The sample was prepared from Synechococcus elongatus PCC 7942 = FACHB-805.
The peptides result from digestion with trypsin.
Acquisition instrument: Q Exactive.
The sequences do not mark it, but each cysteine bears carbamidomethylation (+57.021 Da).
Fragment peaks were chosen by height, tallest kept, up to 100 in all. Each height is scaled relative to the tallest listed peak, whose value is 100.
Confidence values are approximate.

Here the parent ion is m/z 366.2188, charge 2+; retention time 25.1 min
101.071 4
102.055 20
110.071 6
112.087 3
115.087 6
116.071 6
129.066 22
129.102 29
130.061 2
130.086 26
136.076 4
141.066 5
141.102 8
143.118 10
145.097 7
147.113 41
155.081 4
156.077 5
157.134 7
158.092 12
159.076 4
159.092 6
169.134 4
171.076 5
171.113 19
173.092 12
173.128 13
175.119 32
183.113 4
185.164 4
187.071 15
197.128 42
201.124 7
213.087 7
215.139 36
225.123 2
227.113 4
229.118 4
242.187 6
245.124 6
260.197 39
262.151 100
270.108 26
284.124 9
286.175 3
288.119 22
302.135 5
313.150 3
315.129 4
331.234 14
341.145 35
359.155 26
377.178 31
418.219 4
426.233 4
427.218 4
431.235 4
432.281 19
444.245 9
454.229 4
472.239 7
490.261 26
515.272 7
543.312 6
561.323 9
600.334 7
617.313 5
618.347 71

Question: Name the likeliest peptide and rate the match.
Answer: LGETALK
Match probability: 99%

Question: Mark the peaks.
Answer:
102.055 imm(E)
129.102 y1-H2O
130.086 y1-NH3
143.118 a2
147.113 y1
171.113 b2
242.187 y2-H2O
260.197 y2
270.108 GET-H2O internal
284.124 ETA-H2O internal
286.175 TAL internal
288.119 GET internal
302.135 ETA internal
331.234 y3
359.155 GETA internal
432.281 y4
444.245 a5
454.229 b5-H2O
472.239 b5
543.312 y5-H2O
561.323 y5
600.334 y6-H2O
618.347 y6